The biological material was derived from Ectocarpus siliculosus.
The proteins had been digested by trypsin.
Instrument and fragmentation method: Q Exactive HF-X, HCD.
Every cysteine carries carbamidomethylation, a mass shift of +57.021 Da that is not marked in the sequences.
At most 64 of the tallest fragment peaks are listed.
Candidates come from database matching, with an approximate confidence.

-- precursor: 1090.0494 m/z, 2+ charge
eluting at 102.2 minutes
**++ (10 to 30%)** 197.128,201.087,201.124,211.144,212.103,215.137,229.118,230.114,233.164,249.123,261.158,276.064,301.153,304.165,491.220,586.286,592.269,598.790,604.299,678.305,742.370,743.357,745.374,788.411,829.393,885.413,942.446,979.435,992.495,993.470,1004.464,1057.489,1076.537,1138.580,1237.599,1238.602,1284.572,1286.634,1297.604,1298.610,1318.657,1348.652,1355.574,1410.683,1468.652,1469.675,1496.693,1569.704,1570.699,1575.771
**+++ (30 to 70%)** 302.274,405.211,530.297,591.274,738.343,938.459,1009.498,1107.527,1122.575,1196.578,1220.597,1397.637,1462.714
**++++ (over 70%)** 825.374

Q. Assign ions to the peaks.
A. y(7) 788.41; y(9) +GF 992.50; y(10) +D 1107.53; y(11) +L 1220.60; y(12) +Q 1348.65; y(13) +N 1462.71; y(14) +L 1575.77; b(2) +TL 215.14; b(4) +M(ox)E 491.22; b(5) +L 604.30; b(2)-H2O 197.13; b(5)-H2O 586.29; b(8)-NH3 942.45

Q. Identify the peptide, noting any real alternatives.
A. TLM(ox)ELLNQLDGFEDLGQVK
Confidence in the match: 0.99
Apparently also in the isolation window: FTYDEPM(ox)RVEALTQAVCDLALSFGEGGGSK (3+, m/z 1088.84): b(2) 249.12; y(12) 1122.58; y(13) 1237.60; y(15) 1496.69; b(13) 1569.70